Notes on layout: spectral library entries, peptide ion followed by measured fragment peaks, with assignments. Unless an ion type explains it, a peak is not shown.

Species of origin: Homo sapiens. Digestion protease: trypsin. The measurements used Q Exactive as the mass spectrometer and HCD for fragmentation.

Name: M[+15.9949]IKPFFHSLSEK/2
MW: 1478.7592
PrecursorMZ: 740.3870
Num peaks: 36
110.07 30 immonium H
129.10 681 y1-H2O
130.09 36 y1-NH3
147.11 86 y1
233.13 802 a2
242.19 49 int(IK)
258.15 31 y2-H2O
261.13 245 b2
276.16 43 y2
325.22 49 b3-CH4SO
363.19 132 y3
389.22 54 b3
476.27 51 y4
493.75 38 b8-H2O²⁺
502.75 63 b8²⁺
529.25 35 int(PFFH)
545.30 31 y5-H2O
546.28 60 y9²⁺
563.30 118 y5
593.80 41 b10-H2O²⁺
601.32 30 y10-H2O²⁺
602.81 45 b10²⁺
610.33 187 y10²⁺
616.29 31 int(PFFHS)
658.33 58 b11-H2O²⁺
700.37 116 y6
708.39 146 precursor-CH4SO²⁺
729.37 38 int(PFFHSL)
731.39 70 precursor-H2O²⁺
780.41 28 b6
847.43 70 y7
917.47 32 b7
994.50 48 y8
1073.54 107 y9-H2O
1091.55 999 y9
1219.64 152 y10
Probability correct: 99%